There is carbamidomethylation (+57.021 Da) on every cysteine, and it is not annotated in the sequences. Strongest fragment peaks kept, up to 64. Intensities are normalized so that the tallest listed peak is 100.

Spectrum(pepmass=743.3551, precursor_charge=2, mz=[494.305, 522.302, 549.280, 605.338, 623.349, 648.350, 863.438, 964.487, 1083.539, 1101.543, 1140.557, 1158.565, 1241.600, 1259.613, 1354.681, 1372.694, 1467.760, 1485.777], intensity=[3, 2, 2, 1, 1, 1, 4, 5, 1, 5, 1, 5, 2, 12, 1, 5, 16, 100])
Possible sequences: {"FCHIQHYPDIR": "30%", "another sequence or form": "70%"}
Measured neutral mass: 1484.696 Da
Fragment annotation: no ion series assigned

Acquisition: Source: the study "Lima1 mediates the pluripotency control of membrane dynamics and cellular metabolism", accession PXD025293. Sample from Mus musculus. Sample conditions: treatment: proximity-dependent biotinylation of Lima1 interactors; extract: anti-biotin antibody enrichment of biotinylated peptides. The digestion used trypsin. The peptides were measured on timsTOF Pro. Note that fragments of known charge are reported as if singly charged.